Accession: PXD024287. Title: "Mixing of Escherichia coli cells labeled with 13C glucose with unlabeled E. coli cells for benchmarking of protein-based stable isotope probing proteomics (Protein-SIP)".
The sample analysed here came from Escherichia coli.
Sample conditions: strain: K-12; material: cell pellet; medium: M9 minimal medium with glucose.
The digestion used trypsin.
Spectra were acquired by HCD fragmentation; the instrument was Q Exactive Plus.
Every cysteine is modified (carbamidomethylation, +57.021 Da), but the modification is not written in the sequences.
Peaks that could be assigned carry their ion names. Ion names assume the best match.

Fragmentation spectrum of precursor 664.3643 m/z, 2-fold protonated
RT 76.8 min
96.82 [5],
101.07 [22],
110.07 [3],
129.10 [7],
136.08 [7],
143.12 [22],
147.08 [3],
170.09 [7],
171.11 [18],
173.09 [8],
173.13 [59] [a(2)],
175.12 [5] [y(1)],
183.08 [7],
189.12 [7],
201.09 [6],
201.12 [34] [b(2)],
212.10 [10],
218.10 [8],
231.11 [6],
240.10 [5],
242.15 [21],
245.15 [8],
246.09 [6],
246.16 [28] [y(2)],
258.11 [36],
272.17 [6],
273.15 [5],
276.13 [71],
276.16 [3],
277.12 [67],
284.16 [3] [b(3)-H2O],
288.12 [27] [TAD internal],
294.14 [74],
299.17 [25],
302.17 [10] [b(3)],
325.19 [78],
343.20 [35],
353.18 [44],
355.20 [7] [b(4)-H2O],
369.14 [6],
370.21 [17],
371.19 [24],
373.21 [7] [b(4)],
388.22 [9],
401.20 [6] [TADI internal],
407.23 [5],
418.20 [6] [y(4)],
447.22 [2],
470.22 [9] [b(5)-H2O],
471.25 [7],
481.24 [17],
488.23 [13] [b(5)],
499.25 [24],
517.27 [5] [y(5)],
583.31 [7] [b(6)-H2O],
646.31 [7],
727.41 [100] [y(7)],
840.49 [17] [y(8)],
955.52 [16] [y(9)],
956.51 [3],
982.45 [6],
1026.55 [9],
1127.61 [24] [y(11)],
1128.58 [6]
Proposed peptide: TVTADIPIVGDAR [0.99]
Modified residues: none
Formula: C57H98N16O20
Calculated monoisotopic mass: 1326.7143 Da
Share of listed intensity explained: 33%
Bonds covered: 9 of 12
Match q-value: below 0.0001
Protein match: Acetolactate synthase isozyme 3 large subunit (ilvI, P00893)
Residues the ladder does not order: T1-V2, P7-I8, G10-D11